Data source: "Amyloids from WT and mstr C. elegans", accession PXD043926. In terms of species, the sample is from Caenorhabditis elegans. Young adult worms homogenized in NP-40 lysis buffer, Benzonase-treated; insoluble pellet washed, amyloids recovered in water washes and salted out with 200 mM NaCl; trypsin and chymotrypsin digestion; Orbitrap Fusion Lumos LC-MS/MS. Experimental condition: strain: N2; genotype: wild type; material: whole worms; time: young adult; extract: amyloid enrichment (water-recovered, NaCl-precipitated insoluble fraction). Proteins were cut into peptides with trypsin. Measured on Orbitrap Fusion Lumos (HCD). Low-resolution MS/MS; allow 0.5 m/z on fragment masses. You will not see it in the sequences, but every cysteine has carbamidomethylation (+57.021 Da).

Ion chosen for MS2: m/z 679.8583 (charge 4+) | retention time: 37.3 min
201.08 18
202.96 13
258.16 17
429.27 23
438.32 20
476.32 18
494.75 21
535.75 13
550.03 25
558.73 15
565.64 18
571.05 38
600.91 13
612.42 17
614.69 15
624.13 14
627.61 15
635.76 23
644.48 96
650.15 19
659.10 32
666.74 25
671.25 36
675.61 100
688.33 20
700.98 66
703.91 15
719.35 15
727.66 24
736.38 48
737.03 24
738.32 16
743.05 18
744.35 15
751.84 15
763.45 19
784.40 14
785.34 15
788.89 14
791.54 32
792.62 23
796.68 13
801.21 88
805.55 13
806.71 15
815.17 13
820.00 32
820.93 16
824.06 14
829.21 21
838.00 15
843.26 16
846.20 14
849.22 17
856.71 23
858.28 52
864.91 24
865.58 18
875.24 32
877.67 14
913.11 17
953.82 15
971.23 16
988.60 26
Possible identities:
  QMNRVMDLQEALSAAQNKVISLEK (probable)
Error: -0.2 ppm
Share of listed intensity explained: 45%
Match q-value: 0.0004
Source protein: Myosin-1 (myo-1, P02567)
Protein positions: 1400-1423
Organism: Caenorhabditis elegans
Precursor neutral mass: 2715.404 Da
Order taken from the database: Q1-M2, N3-D7, A14-K18, V19-I20, S21-K24
What each peak is: 675.61 is parent-H2O++++, 644.48 is y12++, 801.21 is y15++, 700.98 is y13++, 858.28 is b7-NH3, 736.38 is y14++, 875.24 is b7, 820.00 is y22+++, 659.10 is b11++, 988.60 is b8, 864.91 is y16++, 494.75 is b8++, 688.33 is y6, 438.32 is b7++, 476.32 is y4, 558.73 is b9++, 600.91 is y11++